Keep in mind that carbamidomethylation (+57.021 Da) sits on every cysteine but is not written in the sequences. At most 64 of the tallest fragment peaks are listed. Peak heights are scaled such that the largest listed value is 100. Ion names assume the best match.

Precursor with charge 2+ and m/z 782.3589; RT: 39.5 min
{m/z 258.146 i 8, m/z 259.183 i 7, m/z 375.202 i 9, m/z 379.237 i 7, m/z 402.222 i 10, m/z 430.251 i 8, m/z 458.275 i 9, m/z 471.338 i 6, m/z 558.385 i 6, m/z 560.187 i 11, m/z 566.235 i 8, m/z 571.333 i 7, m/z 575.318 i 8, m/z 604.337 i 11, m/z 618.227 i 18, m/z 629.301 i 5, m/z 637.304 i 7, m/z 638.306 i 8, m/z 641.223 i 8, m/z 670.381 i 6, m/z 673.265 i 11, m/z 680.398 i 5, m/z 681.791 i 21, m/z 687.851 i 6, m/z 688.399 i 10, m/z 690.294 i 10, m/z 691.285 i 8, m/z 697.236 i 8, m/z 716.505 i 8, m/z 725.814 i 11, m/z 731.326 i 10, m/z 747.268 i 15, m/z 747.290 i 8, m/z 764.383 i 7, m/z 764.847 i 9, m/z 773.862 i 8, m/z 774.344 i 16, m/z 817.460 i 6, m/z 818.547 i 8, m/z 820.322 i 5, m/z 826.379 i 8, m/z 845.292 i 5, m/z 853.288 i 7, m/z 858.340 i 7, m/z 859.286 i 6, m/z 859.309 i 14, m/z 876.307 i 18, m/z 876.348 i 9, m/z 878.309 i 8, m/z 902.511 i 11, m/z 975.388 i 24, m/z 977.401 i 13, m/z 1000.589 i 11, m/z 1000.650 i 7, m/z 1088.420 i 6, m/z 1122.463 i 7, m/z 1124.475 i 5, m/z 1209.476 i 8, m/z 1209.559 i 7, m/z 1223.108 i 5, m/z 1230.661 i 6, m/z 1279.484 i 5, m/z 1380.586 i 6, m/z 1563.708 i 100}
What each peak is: 375.202 y3 +NNK | 618.227 y4 +Y(ph) | 747.268 y5 +E | 876.307 y6 +E | 975.388 y7 +V | 1122.463 y8 +F | 1209.476 y9 +S | 690.294 y11 2+ +LG | 725.814 y12 2+ +A | 688.399 b7 | 859.286 y6-NH3 | 681.791 y11-NH3 2+ | 571.333 b6-H2O | 670.381 b7-H2O | 1563.708 prec | 258.146 int LGS
Putative peptide: LALGSFVEEY(ph)NNK (99%)
Molecular formula: C67H103N16O25P; Calculated monoisotopic mass: 1562.7018 Da; Precursor error: +0.9 ppm; Cleavages seen: 9 of 12; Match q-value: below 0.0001; Source protein: DDB1- and CUL4-associated factor 7 (DCAF7, P61962); Protein positions: 34-46; Observed mass: 1562.703 Da

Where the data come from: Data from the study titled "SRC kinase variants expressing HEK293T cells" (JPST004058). Source organism: Homo sapiens. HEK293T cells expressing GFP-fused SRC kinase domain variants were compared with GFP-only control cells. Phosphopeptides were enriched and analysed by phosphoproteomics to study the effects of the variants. Sample conditions: strain: HEK293T; material: cell lysate; extract: TiO2 phosphopeptide enrichment. Protease for the digest: trypsin.